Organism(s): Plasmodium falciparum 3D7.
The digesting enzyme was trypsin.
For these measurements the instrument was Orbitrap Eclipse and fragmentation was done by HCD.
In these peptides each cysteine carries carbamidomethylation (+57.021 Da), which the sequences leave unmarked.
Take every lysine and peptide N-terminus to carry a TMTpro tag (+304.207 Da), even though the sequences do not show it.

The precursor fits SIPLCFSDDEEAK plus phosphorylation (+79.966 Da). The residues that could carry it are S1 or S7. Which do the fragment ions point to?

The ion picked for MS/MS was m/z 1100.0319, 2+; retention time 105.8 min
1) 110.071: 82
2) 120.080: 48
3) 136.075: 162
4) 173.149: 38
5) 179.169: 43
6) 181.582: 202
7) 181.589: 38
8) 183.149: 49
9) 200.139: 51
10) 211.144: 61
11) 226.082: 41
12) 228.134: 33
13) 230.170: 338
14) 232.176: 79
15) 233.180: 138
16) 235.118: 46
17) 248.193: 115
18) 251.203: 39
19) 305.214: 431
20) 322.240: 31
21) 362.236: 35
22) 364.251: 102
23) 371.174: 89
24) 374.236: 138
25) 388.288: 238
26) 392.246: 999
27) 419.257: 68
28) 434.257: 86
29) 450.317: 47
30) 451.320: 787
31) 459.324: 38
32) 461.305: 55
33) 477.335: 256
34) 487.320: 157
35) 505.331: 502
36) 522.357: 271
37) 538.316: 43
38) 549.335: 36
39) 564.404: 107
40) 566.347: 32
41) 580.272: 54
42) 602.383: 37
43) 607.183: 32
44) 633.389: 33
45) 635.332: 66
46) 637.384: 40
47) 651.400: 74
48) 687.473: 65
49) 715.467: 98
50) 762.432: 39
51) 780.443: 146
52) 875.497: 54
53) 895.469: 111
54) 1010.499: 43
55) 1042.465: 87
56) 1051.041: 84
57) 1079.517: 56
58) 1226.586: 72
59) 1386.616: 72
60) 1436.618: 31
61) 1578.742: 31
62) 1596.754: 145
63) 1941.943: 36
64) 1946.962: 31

With the modification on S7 there is a fit to b1 at 392.246, b4 at 715.467 and b5 at 875.497; with it on S1 there is not. The modification is placed on S7, which gives SIPLCFS[Phospho]DDEEAK.

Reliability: 0.99
Labelled peaks: 120.080 -> Imm-F; 183.149 -> int(IP-CO); 211.144 -> int(IP); 305.214 -> whole tag; 364.251 -> a1; 371.174 -> int(PLC); 392.246 -> b1; 451.320 -> y1; 477.335 -> a2; 487.320 -> b2-H2O; 505.331 -> b2; 522.357 -> y2; 602.383 -> b3; 633.389 -> y3-H2O; 651.400 -> y3; 687.473 -> a4; 715.467 -> b4; 762.432 -> y4-H2O; 780.443 -> y4; 875.497 -> b5; 895.469 -> y5; 1010.499 -> y6; 1051.041 -> precursor-H3PO4++; 1079.517 -> y7-H3PO4; 1226.586 -> y8-H3PO4; 1386.616 -> y9-H3PO4; 1596.754 -> y11-H3PO4